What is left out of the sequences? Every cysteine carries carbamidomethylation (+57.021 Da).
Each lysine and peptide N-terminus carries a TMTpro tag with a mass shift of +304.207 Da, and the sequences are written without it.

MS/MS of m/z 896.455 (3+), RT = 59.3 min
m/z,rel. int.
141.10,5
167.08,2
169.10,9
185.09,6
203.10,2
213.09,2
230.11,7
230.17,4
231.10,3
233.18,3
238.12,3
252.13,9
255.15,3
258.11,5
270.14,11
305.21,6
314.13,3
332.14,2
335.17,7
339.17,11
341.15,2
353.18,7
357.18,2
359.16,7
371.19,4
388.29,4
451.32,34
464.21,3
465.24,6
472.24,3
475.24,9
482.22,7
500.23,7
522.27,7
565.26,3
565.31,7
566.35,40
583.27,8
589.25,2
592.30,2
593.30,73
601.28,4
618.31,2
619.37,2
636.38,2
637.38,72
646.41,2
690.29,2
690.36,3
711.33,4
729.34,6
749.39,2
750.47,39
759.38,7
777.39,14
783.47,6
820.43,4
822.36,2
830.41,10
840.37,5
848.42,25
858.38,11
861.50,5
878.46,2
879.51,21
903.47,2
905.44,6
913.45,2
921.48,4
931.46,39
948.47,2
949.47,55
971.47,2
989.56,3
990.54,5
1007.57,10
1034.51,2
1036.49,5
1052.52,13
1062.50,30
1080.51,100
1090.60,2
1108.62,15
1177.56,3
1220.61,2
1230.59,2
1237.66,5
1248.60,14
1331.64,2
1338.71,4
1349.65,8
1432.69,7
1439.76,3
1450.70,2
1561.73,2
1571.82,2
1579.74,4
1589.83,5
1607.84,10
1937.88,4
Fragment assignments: y1 at 451.32; y2 at 566.35; y3 at 637.38; y4 at 750.47; y5 at 879.51; y6 at 1007.57; y7 at 1108.62; y8 at 1237.66; y9 at 1338.71; y10 at 1439.76; y12 at 1607.84; b1 at 465.24; b2 at 522.27; b3 at 593.30; b4 at 690.36; b5 at 777.39; b6 at 848.42; b7 at 949.47; b8 at 1080.51; b9 at 1177.56; b10 at 1248.60; b11 at 1349.65; b12 at 1450.70; b13 at 1579.74; b16 at 1937.88; y3-H2O at 619.37; y5-H2O at 861.50; y6-H2O at 989.56; y6-NH3 at 990.54; y7-H2O at 1090.60; y12-H2O at 1589.83; b5-H2O at 759.38; b6-H2O at 830.41; b7-H2O at 931.46; b8-H2O at 1062.50; b10-H2O at 1230.59; b11-H2O at 1331.64; b12-H2O at 1432.69; b13-H2O at 1561.73; a3 at 565.31; a5 at 749.39; a6 at 820.43; a7 at 921.48; a8 at 1052.52; a10 at 1220.61; int AP-CO at 141.10; int PS-H2O at 167.08; int AP at 169.10; int PS at 185.09; int TT at 203.10; int TE-H2O at 213.09; int TQ at 230.11; int TE at 231.10; int PAT-H2O at 252.13; int QE at 258.11; int PAT at 270.14; int TTE-H2O at 314.13; int TTE at 332.14; int ETQ-H2O at 341.15; int QEI-H2O at 353.18; int PSAT at 357.18; int ETQ at 359.16; int QEI at 371.19; int TQEI at 472.24; int PATTE at 500.23; int PATTET at 601.28; cleaved tag at 305.21
Top hit: CGAPSATMPATTETQEIADK
Reliability: very high, 99%
Not ruled out: none found
PTMs: only the fixed ones | Formula: C100[13C]14H189N25[15N]4O40S2 | Theoretical neutral mass: 2686.3439 Da | Explained intensity: 86% | From protein: Cystatin-B (Cstb, P01041) | Protein positions: 3-22 | Precursor neutral mass: 2686.343 Da | Order taken from the database: none

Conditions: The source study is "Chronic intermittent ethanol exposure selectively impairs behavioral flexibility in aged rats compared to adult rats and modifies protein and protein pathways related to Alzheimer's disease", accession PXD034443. Sample source (organism): Rattus norvegicus. Conditions of this sample: material: hippocampus; time: aged (70 weeks old at start); tmt mix: ethanol gavage and water gavage rats; fraction: 16. The digestion used trypsin. Spectra were acquired on Q Exactive HF.